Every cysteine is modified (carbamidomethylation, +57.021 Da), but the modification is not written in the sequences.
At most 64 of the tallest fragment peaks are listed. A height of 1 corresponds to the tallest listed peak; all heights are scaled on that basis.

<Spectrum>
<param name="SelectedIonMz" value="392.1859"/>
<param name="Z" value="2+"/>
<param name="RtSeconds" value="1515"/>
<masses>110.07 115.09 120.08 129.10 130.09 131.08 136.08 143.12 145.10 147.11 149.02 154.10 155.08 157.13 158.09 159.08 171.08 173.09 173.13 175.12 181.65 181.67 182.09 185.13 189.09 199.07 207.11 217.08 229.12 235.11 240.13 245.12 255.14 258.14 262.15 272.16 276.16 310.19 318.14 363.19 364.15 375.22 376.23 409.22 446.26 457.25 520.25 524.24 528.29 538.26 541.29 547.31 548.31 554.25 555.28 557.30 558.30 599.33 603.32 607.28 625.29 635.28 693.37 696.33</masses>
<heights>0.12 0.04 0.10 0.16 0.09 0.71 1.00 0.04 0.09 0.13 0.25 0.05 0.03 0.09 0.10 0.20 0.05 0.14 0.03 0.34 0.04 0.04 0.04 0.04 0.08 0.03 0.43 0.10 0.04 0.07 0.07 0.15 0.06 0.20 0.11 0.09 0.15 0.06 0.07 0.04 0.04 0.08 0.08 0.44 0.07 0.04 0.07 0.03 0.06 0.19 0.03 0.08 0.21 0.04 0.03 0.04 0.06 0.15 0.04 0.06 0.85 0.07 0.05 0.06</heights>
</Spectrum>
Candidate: SASEFSR
Chance of being right: 99%
PTMs: none | Error: +1.7 ppm | Bonds covered: 6 of 6 | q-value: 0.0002 | Protein match: SnoaL-like domain-containing protein (Rv0138, P96815) | Protein positions: 2-8 | Organism: Mycobacterium tuberculosis | Observed mass: 782.357 Da | Order not fixed by the main ion series: none
Explained peaks: {"imm F": 120.08, "a2": 131.08, "y1-NH3": 158.09, "b2": 159.08, "y1": 175.12, "y2-NH3": 245.12, "y2": 262.15, "int SEF": 364.15, "y3": 409.22, "y4-H2O": 520.25, "y4": 538.26, "y5-H2O": 607.28, "y5": 625.29, "y6": 696.33}

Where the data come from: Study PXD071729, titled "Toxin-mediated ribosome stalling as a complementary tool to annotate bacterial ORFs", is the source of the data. The sample was obtained from Mycobacterium tuberculosis H37Rv. For digestion, trypsin was used. Acquisition instrument: Orbitrap Eclipse.